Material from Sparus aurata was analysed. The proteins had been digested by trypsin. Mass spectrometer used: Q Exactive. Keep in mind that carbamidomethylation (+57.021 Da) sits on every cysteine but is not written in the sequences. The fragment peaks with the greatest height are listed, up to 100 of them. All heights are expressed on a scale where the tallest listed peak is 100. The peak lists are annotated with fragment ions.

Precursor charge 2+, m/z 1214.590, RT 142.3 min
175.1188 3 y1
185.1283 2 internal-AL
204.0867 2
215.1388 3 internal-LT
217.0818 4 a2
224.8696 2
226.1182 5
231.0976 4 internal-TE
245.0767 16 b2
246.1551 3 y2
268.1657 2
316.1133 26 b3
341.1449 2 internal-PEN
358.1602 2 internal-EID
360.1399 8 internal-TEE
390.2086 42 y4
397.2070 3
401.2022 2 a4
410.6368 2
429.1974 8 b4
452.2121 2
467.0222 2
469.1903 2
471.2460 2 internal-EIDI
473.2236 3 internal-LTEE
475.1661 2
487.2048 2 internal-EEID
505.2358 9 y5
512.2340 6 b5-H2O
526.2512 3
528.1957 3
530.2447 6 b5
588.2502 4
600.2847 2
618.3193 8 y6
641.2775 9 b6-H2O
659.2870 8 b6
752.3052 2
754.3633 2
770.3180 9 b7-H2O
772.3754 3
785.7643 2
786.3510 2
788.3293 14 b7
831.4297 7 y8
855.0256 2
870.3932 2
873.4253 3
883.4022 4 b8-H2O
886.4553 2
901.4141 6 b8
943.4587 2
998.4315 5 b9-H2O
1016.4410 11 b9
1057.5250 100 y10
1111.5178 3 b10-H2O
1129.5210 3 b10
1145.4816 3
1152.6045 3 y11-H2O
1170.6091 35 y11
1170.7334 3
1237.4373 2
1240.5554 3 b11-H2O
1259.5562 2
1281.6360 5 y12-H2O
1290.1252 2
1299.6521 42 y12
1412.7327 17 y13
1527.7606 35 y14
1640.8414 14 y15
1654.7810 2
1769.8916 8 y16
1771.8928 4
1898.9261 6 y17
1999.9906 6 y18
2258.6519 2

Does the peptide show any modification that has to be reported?
No, there is none to report.

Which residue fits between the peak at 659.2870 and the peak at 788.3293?
gap=129.0423; residue=glutamate (E); residue mass=129.0426

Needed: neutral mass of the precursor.
First m/z − 1.00728, then × 2: 2427.165 Da.

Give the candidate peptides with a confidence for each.
DEALTEEIDIELPENVIDGSAR
P(correct): 0.99

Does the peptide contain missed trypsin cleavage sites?
None were missed.

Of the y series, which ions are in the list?
y1, y2, y4, y5, y6, y8, y10, y11, y12, y13, y14, y15, y16, y17 and y18.

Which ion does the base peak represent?
m/z 1057.5250 represents y10, namely the last 10 residues (PENVIDGSAR), charge 1+.